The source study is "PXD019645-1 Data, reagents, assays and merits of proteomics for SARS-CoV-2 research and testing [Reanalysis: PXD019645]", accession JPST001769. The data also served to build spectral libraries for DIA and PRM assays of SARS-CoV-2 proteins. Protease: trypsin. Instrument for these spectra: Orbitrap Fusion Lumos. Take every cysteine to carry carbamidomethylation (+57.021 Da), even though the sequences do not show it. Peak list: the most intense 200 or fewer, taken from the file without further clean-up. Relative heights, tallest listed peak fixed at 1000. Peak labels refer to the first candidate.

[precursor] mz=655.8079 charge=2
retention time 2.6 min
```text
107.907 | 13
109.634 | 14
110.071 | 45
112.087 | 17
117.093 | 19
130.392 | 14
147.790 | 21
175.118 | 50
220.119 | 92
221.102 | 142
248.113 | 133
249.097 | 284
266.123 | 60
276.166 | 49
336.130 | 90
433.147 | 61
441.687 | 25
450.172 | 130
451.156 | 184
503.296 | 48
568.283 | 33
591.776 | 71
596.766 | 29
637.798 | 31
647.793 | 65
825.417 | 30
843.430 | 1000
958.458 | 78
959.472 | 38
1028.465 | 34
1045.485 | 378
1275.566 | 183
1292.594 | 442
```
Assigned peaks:
- 175.118: y1
- 276.166: y2
- 503.296: y4
- 843.430: y7
- 958.458: y8
- 1045.485: y9
- 591.776: y10(2+)
- 266.123: b2
- 825.417: y7-H2O
- 1028.465: y9-NH3
- 248.113: b2-H2O
- 249.097: b2-NH3
- 336.130: b3-NH3
- 450.172: b4-H2O
- 451.156: b4-NH3
- 110.071: immonium H
- 112.087: immonium R-NH3
Ranked matches:
1. QHSDPNEQVTR (99%)
Modified residues: none
Chemical formula: C52H83N19O21
Matched intensity: 69%
Bonds covered: 7 of 10
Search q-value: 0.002
Order not shown by the fragments: P5-E7, Q8-V9